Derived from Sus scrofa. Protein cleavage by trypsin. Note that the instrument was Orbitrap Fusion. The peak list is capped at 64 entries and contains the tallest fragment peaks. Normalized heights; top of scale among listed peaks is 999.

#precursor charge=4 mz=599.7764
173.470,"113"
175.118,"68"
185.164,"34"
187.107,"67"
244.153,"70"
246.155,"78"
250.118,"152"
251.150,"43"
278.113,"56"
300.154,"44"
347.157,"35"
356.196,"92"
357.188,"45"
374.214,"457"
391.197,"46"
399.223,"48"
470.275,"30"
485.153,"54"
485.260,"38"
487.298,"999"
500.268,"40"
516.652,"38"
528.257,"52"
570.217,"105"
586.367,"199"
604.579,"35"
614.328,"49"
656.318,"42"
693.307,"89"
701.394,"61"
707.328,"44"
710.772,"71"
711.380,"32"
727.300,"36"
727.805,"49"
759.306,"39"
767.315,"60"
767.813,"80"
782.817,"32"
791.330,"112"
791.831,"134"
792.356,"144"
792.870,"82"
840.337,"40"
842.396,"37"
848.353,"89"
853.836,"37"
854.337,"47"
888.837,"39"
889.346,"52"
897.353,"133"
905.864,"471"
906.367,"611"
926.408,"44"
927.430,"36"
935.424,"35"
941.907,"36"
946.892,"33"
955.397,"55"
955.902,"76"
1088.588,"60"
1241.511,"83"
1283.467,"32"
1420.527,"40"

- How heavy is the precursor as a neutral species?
  The m/z less the proton mass (1.00728), all multiplied by 4, is 2395.076 Da.

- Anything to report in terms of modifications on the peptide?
  Yes; carboxymethylation on C8.

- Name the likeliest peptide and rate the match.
  NYLHQWTC(cm)HPDQNDVIQAR
Assignment confidence: 99%

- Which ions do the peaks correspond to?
  175.12 y1+; 246.16 y2+; 374.21 y3+; 487.30 y4+; 244.15 y4++; 586.37 y5+; 701.39 y6+; 278.11 b2+; 391.20 b3+; 528.26 b4+; 656.32 b5+; 842.40 b6+; 1241.51 b9+; 727.30 b11++; 791.33 b12++; 848.35 b13++; 905.86 b14++; 955.40 b15++; 357.19 y3-NH3+; 470.28 y4-NH3+; 926.41 b7-NH3+; 782.82 b12-NH3++; 897.35 b14-NH3++; 946.89 b15-NH3++; 250.12 a2+; 251.15 int(LH); 570.22 int(PDQND); 727.81 b11++ 13C; 791.83 b12++ 13C; 906.37 b14++ 13C; 955.90 b15++ 13C

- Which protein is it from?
  Nebulin isoform 3 (A0A481BBQ7), residues 4296 to 4314 (shared; other genes: 83).

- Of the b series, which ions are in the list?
  b2, b3, b4, b5, b6, b9, b11, b12, b13, b14 and b15.